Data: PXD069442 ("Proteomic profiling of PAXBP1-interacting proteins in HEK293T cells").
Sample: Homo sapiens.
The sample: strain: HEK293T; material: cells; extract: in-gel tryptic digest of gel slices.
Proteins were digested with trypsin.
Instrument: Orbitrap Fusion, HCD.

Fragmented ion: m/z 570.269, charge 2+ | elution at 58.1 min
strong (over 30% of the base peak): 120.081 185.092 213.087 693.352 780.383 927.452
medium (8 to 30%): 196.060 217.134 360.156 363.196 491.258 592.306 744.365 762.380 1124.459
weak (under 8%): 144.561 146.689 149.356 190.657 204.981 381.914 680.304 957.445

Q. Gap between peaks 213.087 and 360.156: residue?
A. The gap amounts to 147.069; the matching residue is phenylalanine (F) at residue mass 147.068.

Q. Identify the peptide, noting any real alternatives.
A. DPFSTTQTSR (confidence 99%)

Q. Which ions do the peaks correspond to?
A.
780.383  y7
120.081  imm(F)
927.452  y8
185.092  a2
693.352  y6
213.087  b2
592.306  y5
360.156  b3
491.258  y4
363.196  y3
762.380  y7-18

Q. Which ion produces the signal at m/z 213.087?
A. mz=213.087; ion=b2; description=the first 2 residues (DP), charge 1+

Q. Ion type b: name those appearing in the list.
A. b2 and b3.

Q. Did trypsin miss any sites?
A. There are none.